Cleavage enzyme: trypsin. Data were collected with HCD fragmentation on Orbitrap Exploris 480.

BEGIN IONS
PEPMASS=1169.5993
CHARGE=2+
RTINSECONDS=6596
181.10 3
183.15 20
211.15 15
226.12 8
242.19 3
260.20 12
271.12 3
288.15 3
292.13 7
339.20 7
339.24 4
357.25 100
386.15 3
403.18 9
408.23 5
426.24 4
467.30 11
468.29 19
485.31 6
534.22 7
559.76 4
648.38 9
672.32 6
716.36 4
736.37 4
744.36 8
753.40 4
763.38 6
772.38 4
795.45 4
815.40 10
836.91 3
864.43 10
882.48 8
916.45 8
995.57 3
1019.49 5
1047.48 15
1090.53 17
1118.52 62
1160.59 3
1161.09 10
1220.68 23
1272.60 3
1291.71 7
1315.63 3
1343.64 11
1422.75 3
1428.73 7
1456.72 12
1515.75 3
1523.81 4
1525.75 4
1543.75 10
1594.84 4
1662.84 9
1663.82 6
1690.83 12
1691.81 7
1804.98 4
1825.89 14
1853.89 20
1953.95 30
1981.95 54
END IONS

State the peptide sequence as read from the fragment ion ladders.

The precursor's neutral mass is 2337.184 Da, given m/z 1169.5993 and charge 2+.

y ions: C-terminus first, starting mass water plus a proton (19.018):
y2 260.20: +241.18 = perhaps K + L/I (order unknown)
y3 357.25: +97.05 = P
y4 485.31: +128.06 = Q
y5 648.38: +163.07 = Y
y6 795.45: +147.07 = F
y7 882.48: +87.03 = S
y8 995.57: +113.09 = L/I
y(n) 1220.68: +225.11 = perhaps P + Q (order unknown)
y(n) 1291.71: +71.03 = A
y(n) 1422.75: +131.04 = M
y(n) 1523.81: +101.06 = T
y(n) 1594.84: +71.03 = A
y(n) 1804.98: +210.14 = perhaps L/I + P (order unknown)
From the last y ion to the whole peptide (MH+): 533.21 = residues not identified by this step

The b-ion series, read from the N-terminus, with a start of 1.007 (one proton):
b2 288.15: +287.14 = perhaps M + R, or T + W (order unknown)
b3 403.18: +115.03 = D
b4 534.22: +131.04 = M
b6 744.36: +210.14 = perhaps L/I + P (order unknown)
b7 815.40: +71.04 = A
b8 916.45: +101.05 = T
b9 1047.48: +131.03 = M
b10 1118.52: +71.04 = A
b12 1272.60: +154.08 = perhaps G + P (order unknown)
b13 1343.64: +71.04 = A
b14 1456.72: +113.08 = L/I
b15 1543.75: +87.03 = S
b16 1690.83: +147.08 = F
b17 1853.89: +163.06 = Y
b18 1981.95: +128.06 = Q
What is left from the last b ion to MH+ less water: 338.23 = residues not identified by this step

These singly charged ions give only part of the sequence: [287.14 Da]DM[210.14 Da]ATMA[154.08 Da]ALSFYQP[241.18 Da]. Any L could be I.

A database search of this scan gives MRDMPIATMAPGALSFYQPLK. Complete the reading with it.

MR weighs 287.142, for the gap of 287.14.
PI weighs 210.137, for the gap of 210.14.
PG weighs 154.074, for the gap of 154.08.
LK weighs 241.179, for the gap of 241.18.
The whole peptide comes to 2337.168 Da, against 2337.184 measured.

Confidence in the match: 99%
Labelled peaks:
y3+: 357.25
b10+: 1118.52
b18+: 1981.95
a18+: 1953.95
y11+: 1220.68
PI-CO internal: 183.15
b17+: 1853.89
y4-NH3+: 468.29
a10+: 1090.53
b9+: 1047.48
PI internal: 211.15
a17+: 1825.89
b16+: 1690.83
y2+: 260.20
b14+: 1456.72
b13+: 1343.64
y4-H2O+: 467.30
b7+: 815.40
b15+: 1543.75
prec-NH3++: 1161.09
a16+: 1662.84
y5+: 648.38
b3+: 403.18
b6+: 744.36
QP internal: 226.12
y7+: 882.48
b8+: 916.45
y12+: 1291.71
a14+: 1428.73
b4+: 534.22
YQ internal: 292.13
QPL internal: 339.20
y4+: 485.31
b15-H2O++: 763.38
b13++: 672.32
a9+: 1019.49
b10++: 559.76
PGALS internal: 426.24
b15-H2O+: 1525.75
y6+: 795.45
y3-H2O+: 339.24
y14-H2O++: 753.40
a6+: 716.36
b15++: 772.38
y14+: 1523.81
y15+: 1594.84
y17+: 1804.98
prec-H2O++: 1160.59
b16-H2O++: 836.91
b12+: 1272.60
b3-NH3+: 386.15
y8+: 995.57
b2-NH3+: 271.12
y13+: 1422.75
a13+: 1315.63
y2-H2O+: 242.19
b2+: 288.15
a15+: 1515.75